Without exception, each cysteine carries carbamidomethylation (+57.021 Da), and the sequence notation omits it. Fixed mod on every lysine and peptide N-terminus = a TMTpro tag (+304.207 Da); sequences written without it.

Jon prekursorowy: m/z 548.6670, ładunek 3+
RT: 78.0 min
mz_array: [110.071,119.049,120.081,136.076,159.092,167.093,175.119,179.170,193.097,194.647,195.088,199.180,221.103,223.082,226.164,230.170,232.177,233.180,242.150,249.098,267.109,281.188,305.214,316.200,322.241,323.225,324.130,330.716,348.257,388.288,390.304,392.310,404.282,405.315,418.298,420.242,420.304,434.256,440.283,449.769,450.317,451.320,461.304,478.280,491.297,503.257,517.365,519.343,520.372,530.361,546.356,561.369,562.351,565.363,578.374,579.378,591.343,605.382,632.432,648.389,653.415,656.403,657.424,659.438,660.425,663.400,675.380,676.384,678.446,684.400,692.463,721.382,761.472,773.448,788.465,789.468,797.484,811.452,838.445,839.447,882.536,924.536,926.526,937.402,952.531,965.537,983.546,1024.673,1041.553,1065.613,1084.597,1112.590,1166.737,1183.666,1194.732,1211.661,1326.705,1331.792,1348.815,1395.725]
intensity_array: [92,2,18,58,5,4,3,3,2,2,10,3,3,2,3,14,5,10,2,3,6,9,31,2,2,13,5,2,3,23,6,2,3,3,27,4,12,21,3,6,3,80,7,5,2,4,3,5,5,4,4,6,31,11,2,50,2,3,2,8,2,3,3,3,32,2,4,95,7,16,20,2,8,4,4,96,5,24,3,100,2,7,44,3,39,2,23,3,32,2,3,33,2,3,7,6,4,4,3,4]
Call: LEEYLIQK, probability 99%
Modified residues: only the fixed ones
Elemental formula: C64[13C]14H128N12[15N]4O21
Theoretical neutral mass: 1642.9791 Da
Precursor mass error: +0.0 ppm
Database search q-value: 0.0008
Fragment ions: b4 = 839.447; b3 = 676.384; y1 = 451.320; immonium Y = 136.076; y2 = 579.378; b5 = 952.531; y2-NH3 = 562.351; whole tag = 305.214; b1 = 418.298; a4 = 811.452; y3 = 692.463; a3 = 648.389; a5 = 924.536; a1 = 390.304; y2-H2O = 561.369; a2 = 519.343; y1^2 = 226.164; b6 = 1065.613

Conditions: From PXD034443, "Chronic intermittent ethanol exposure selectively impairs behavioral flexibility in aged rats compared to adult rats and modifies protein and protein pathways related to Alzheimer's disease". The origin of the sample is Rattus norvegicus. Conditions of this sample: material: hippocampus; time: aged (70 weeks old at start); tmt mix: ethanol gavage and water gavage rats; fraction: 6. Peptides were produced with trypsin as the protease. Data were collected on Q Exactive HF.